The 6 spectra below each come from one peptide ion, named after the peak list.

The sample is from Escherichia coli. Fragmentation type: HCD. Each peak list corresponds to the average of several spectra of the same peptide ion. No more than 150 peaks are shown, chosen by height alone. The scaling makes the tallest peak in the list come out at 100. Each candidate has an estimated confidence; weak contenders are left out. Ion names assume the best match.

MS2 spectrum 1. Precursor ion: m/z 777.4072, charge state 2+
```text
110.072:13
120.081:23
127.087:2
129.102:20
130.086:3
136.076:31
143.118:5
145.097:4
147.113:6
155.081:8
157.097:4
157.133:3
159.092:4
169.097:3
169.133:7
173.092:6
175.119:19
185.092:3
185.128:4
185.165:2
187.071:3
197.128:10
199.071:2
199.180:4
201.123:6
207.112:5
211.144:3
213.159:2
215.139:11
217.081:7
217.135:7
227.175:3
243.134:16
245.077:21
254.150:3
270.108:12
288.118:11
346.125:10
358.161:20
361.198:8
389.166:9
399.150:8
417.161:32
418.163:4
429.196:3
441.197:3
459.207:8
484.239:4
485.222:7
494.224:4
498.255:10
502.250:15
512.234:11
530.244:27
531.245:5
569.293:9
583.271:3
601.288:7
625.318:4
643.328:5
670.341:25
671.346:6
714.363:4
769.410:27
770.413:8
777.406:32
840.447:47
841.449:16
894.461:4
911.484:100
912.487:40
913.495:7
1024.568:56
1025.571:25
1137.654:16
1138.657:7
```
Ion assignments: [(175.119, "y1+ +R"), (361.198, "y2+ +W"), (498.255, "y3+ +H"), (569.293, "y4+ +A"), (670.341, "y5+ +T"), (769.410, "y6+ +V"), (840.447, "y7+ +A"), (911.484, "y8+ +A"), (1024.568, "y9+ +I"), (1137.654, "y10+ +L"), (173.092, "b2+ +AT"), (288.118, "b3+ +D"), (417.161, "b4+ +E"), (530.244, "b5+ +L"), (643.328, "b6+ +I"), (714.363, "b7+ +A"), (894.461, "y8-NH3+"), (155.081, "b2-H2O+"), (270.108, "b3-H2O+"), (399.150, "b4-H2O+"), (512.234, "b5-H2O+"), (625.318, "b6-H2O+"), (145.097, "a2+"), (389.166, "a4+"), (502.250, "a5+"), (777.406, "prec++"), (157.133, "internal IA-CO"), (185.128, "internal IA"), (199.071, "internal TD-H2O"), (199.180, "internal LI-CO"), (201.123, "internal VT"), (215.139, "internal EL-CO"), (217.081, "internal TD"), (227.175, "internal LI"), (243.134, "internal EL"), (245.077, "internal DE"), (346.125, "internal TDE"), (358.161, "internal DEL"), (459.207, "internal TDEL"), (110.072, "immonium H"), (159.092, "immonium W"), (418.163, "b4+ isotope"), (531.245, "b5+ isotope"), (671.346, "y5+ isotope"), (770.413, "y6+ isotope"), (841.449, "y7+ isotope"), (912.487, "y8+ isotope"), (913.495, "y8+ 2nd isotope"), (1025.571, "y9+ isotope"), (1138.657, "y10+ isotope")]
Suggested sequence: ATDELIAAVTAHWR
Est. probability: 99%

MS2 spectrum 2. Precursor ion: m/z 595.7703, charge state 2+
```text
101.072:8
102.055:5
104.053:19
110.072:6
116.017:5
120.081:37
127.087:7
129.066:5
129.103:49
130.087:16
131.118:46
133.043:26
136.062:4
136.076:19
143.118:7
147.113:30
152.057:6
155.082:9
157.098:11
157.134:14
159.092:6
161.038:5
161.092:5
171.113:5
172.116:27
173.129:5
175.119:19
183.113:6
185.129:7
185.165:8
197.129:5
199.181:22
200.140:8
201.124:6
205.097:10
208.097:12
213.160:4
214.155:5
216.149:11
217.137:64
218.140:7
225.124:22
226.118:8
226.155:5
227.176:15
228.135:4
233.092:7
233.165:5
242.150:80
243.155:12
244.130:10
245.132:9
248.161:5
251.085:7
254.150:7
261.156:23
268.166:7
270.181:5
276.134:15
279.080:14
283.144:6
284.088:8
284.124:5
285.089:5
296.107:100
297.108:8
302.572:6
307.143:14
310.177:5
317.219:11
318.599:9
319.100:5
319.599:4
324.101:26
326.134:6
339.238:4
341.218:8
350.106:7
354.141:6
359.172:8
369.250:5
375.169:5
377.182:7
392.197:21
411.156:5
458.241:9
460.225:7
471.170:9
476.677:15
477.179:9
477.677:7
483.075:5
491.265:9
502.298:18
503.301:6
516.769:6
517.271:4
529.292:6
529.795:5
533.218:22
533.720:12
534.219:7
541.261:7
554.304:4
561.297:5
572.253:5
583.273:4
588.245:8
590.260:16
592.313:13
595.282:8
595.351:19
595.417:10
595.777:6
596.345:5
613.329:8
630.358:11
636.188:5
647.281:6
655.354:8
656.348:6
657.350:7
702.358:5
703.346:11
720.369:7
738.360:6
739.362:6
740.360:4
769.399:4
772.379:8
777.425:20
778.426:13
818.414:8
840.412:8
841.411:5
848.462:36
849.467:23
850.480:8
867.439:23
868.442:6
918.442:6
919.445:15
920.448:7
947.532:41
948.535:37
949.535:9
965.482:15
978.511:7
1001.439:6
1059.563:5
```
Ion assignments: [(147.113, "y1+ +K"), (261.156, "y2+ +N"), (392.197, "y3+ +M"), (491.265, "y4+ +V"), (592.313, "y5+ +T"), (720.369, "y6+ +Q"), (867.439, "y7+ +F"), (324.101, "b2+ +C(cam)Y"), (471.170, "b3+ +F"), (129.103, "y1-H2O+"), (130.087, "y1-NH3+"), (244.130, "y2-NH3+"), (375.169, "y3-NH3+"), (702.358, "y6-H2O+"), (703.346, "y6-NH3+"), (133.043, "a1+"), (296.107, "a2+"), (595.777, "prec++"), (359.172, "internal FQT-H2O"), (377.182, "internal FQT"), (460.225, "internal QTVM"), (101.072, "immonium Q"), (104.053, "immonium M"), (120.081, "immonium F"), (136.076, "immonium Y"), (297.108, "a2+ isotope"), (868.442, "y7+ isotope")]
Suggested sequence: C(cam)YFQTVMNK
Est. probability: 99%

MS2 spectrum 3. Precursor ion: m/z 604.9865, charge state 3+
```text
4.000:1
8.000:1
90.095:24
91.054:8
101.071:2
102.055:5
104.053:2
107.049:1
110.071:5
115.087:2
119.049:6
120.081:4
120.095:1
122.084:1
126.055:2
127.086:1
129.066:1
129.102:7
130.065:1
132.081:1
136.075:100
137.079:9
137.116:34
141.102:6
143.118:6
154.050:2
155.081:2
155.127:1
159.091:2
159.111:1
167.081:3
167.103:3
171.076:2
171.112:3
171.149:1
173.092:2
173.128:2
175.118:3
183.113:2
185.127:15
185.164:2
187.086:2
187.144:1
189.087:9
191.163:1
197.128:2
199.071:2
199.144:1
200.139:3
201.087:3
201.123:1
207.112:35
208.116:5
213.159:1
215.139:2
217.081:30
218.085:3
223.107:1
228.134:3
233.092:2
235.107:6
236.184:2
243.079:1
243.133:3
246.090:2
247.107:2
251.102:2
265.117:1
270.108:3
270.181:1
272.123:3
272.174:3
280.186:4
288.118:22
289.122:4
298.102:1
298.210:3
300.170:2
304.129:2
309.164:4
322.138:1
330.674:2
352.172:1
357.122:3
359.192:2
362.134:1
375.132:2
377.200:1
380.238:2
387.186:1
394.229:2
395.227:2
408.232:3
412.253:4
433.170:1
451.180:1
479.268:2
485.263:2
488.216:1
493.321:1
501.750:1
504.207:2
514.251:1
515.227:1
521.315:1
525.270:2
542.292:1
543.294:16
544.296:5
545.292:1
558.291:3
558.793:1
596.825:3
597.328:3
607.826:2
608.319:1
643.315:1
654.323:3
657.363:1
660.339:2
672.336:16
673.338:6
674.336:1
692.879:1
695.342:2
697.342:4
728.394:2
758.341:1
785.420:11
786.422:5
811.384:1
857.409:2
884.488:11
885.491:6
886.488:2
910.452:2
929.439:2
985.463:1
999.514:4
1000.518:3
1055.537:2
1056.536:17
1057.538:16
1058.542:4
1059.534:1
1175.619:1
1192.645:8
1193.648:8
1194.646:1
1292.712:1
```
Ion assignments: [(175.118, "y1+ +R"), (660.339, "y5+"), (330.674, "y5++"), (501.750, "y8++ +QVD"), (558.291, "y9++ +L"), (607.826, "y10++ +V"), (657.363, "y11++ +V"), (692.879, "y12++ +A"), (728.394, "y13++ +A"), (643.315, "y5-NH3+"), (758.341, "y6-NH3+"), (857.409, "y7-NH3+"), (985.463, "y8-NH3+"), (217.081, "a2+"), (101.071, "immonium Q"), (102.055, "immonium E"), (218.085, "a2+ isotope"), (558.793, "y9++ isotope"), (608.319, "y10++ isotope")]
Suggested sequence: DEIAAVVLQVDAERER
Est. probability: 90%

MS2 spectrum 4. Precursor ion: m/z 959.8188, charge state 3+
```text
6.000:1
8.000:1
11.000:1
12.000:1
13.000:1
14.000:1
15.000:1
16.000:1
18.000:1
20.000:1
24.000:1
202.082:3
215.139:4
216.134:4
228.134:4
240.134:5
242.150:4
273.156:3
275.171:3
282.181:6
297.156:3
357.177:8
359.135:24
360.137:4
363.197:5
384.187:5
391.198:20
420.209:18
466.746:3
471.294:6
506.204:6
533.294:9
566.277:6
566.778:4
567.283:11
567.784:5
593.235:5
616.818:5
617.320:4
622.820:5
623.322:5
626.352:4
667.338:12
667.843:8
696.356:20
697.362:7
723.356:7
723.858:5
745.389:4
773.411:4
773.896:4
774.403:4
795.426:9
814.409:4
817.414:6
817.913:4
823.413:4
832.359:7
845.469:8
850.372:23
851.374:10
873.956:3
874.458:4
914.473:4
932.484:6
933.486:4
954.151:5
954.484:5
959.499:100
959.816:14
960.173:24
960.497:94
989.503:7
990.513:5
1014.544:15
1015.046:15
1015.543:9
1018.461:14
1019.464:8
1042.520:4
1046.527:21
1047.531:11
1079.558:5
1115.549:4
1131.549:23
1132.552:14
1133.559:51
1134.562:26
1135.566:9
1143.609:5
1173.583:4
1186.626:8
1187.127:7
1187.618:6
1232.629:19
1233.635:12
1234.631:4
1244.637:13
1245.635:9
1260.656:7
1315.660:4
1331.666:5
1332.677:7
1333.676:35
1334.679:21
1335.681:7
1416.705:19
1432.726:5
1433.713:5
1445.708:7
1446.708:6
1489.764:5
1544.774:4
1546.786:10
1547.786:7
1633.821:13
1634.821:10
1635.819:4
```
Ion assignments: [(420.209, "y4+"), (533.294, "y5+ +I"), (696.356, "y6+ +Y"), (795.426, "y7+ +V"), (932.484, "y8+ +H"), (466.746, "y8++"), (989.503, "y9+ +G"), (1046.527, "y10+ +G"), (1133.559, "y11+ +S"), (567.283, "y11++"), (1232.629, "y12+ +V"), (616.818, "y12++"), (1333.676, "y13+ +T"), (667.338, "y13++"), (1489.764, "y15+ +GV"), (745.389, "y15++"), (1546.786, "y16+ +G"), (773.896, "y16++"), (1633.821, "y17+ +S"), (817.414, "y17++"), (873.956, "y18++ +L"), (1014.544, "y21++ +PAL"), (1186.626, "y24++ +SKE"), (359.135, "b3+ +DGW"), (506.204, "b4+ +F"), (593.235, "b5+ +S"), (850.372, "b7+ +KE"), (1018.461, "b9+ +PA"), (1131.549, "b10+ +L"), (566.277, "b10++"), (1244.637, "b11+ +L"), (622.820, "b11++"), (1331.666, "b12+ +S"), (1445.708, "b14+ +GG"), (723.356, "b14++"), (1544.774, "b15+ +V"), (823.413, "b16++ +T"), (914.473, "y8-H2O+"), (1115.549, "y11-H2O+"), (1315.660, "y13-H2O+"), (832.359, "b7-H2O+"), (814.409, "b16-H2O++"), (954.151, "prec-NH3+++"), (959.816, "prec+++"), (202.082, "internal SGG"), (216.134, "internal SK"), (282.181, "internal PAL"), (363.197, "internal FSK"), (360.137, "b3+ isotope"), (566.778, "b10++ isotope"), (567.784, "y11++ isotope"), (617.320, "y12++ isotope"), (623.322, "b11++ isotope"), (667.843, "y13++ isotope"), (697.362, "y6+ isotope"), (723.858, "b14++ isotope"), (774.403, "y16++ isotope"), (817.913, "y17++ isotope"), (851.374, "b7+ isotope"), (874.458, "y18++ isotope"), (933.486, "y8+ isotope"), (954.484, "prec-NH3+++ isotope"), (990.513, "y9+ isotope"), (1015.046, "y21++ isotope"), (1015.543, "y21++ 2nd isotope"), (1019.464, "b9+ isotope"), (1047.531, "y10+ isotope"), (1132.552, "b10+ isotope"), (1134.562, "y11+ isotope"), (1135.566, "y11+ 2nd isotope"), (1187.127, "y24++ isotope"), (1187.618, "y24++ 2nd isotope"), (1233.635, "y12+ isotope"), (1234.631, "y12+ 2nd isotope"), (1245.635, "b11+ isotope"), (1332.677, "b12+ isotope"), (1334.679, "y13+ isotope"), (1335.681, "y13+ 2nd isotope"), (1446.708, "b14+ isotope"), (1547.786, "y16+ isotope"), (1634.821, "y17+ isotope"), (1635.819, "y17+ 2nd isotope")]
Suggested sequence: DGWFSKEPALLSGGVTVSGGHVYIGSEK
Est. probability: 99%

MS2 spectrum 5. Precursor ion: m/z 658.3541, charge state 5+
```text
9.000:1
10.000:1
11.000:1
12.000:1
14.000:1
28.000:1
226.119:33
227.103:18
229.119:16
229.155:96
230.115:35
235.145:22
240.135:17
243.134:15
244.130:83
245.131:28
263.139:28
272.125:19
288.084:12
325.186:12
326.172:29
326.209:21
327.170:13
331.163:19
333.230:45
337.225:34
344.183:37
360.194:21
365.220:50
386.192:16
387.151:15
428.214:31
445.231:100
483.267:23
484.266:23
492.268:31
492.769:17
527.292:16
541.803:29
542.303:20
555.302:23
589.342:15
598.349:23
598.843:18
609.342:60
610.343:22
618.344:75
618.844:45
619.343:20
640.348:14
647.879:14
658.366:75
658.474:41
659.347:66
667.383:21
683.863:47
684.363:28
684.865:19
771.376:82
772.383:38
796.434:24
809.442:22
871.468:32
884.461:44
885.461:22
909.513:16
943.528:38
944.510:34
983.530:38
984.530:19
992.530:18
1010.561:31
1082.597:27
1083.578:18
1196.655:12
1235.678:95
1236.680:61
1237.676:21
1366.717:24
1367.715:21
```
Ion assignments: [(483.267, "y4+"), (796.434, "y7+ +EAI"), (909.513, "y8+ +I"), (1010.561, "y9+ +T"), (1235.678, "y11+ +PQ"), (618.344, "y11++"), (1366.717, "y12+ +M"), (683.863, "y12++"), (555.302, "b6+"), (771.376, "b8+ +TD"), (386.192, "b8++"), (884.461, "b9+ +I"), (983.530, "b10+ +V"), (492.268, "b10++"), (1082.597, "b11+ +V"), (541.803, "b11++"), (598.349, "b12++ +L"), (647.879, "b13++ +V"), (609.342, "y11-H2O++"), (589.342, "b12-H2O++"), (226.119, "internal PQ"), (229.119, "internal DI"), (230.115, "internal QT"), (243.134, "internal IE"), (272.125, "internal DGV"), (288.084, "internal DDG"), (326.172, "internal TIE-H2O"), (327.170, "internal PQT"), (344.183, "internal TIE"), (387.151, "internal DDGV"), (492.769, "b10++ isotope"), (542.303, "b11++ isotope"), (598.843, "b12++ isotope"), (618.844, "y11++ isotope"), (619.343, "y11++ 2nd isotope"), (684.363, "y12++ isotope"), (684.865, "y12++ 2nd isotope"), (772.383, "b8+ isotope"), (885.461, "b9+ isotope"), (984.530, "b10+ isotope"), (1236.680, "y11+ isotope"), (1237.676, "y11+ 2nd isotope"), (1367.715, "y12+ isotope")]
Suggested sequence: ARGAQATDIVVLVVAADDGVMPQTIEAIQHAK
Est. probability: 90%

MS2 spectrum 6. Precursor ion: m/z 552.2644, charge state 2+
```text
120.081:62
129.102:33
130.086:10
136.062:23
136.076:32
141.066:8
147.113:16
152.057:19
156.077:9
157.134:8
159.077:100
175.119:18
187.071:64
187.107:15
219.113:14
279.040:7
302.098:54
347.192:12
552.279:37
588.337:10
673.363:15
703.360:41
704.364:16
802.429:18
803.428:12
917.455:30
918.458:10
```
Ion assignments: [(147.113, "y1+ +K"), (347.192, "y3+ +AE"), (588.337, "y5+ +LQ"), (703.360, "y6+ +D"), (802.429, "y7+ +V"), (917.455, "y8+ +D"), (187.071, "b2+ +DA"), (302.098, "b3+ +D"), (129.102, "y1-H2O+"), (130.086, "y1-NH3+"), (159.077, "a2+"), (704.364, "y6+ isotope"), (803.428, "y7+ isotope"), (918.458, "y8+ isotope")]
Suggested sequence: DADVDLQAEK
Est. probability: 99%